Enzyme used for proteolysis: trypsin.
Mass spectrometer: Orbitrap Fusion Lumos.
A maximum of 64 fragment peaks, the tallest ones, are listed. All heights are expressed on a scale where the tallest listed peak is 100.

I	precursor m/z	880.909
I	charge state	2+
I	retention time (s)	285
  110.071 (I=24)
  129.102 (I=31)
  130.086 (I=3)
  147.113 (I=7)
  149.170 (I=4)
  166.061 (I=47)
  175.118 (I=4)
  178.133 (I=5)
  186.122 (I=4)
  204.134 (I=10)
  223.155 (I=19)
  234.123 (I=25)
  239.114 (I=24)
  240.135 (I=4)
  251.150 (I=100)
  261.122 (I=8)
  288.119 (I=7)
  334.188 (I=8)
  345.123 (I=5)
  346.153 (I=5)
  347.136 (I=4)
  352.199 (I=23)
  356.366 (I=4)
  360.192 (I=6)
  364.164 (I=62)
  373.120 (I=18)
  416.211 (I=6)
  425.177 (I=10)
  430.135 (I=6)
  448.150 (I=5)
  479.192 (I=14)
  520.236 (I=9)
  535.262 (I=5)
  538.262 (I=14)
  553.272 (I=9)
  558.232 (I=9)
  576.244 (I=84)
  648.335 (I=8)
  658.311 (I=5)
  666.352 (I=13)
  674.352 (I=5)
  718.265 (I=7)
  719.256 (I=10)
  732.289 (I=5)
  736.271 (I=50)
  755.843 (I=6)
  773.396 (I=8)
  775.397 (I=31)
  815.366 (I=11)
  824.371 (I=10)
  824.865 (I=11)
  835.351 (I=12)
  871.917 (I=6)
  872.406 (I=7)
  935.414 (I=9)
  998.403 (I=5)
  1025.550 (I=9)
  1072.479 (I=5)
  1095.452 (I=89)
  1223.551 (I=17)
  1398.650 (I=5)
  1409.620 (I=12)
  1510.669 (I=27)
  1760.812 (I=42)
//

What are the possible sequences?
IHTGEKPYVC[+57.0215]PDC[+57.0215]GK
Est. probability: 0.99

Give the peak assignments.
110.071 is immonium H, 129.102 is y1-H2O, 130.086 is y1-NH3, 147.113 is y1, 186.122 is y2-H2O, 204.134 is y2, 223.155 is a2, 239.114 is internal-HT, 251.150 is b2, 261.122 is internal-PY, 288.119 is internal-TGE, 334.188 is b3-H2O, 346.153 is y3-H2O, 347.136 is y3-NH3, 352.199 is b3, 360.192 is internal-PYV, 364.164 is y3, 373.120 is internal-C[+57.0215]PD, 416.211 is internal-TGEK, 425.177 is internal-HTGE, 479.192 is y4, 538.262 is b5, 558.232 is y5-H2O, 576.244 is y5, 666.352 is b6, 718.265 is y6-H2O, 719.256 is y6-NH3, 736.271 is y6, 755.843 is y13^2, 815.366 is y14-H2O^2, 824.371 is y14^2, 824.865 is y14^2 M+1, 835.351 is y7, 872.406 is p-NH3^2, 998.403 is y8, 1025.550 is b9, 1095.452 is y9, 1223.551 is y10, 1409.620 is y12, 1510.669 is y13, 1760.812 is p

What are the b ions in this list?
b2, b3, b5, b6 and b9.

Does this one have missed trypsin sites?
None.

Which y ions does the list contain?
y1, y2, y3, y4, y5, y6, y7, y8, y9, y10, y12, y13 and y14.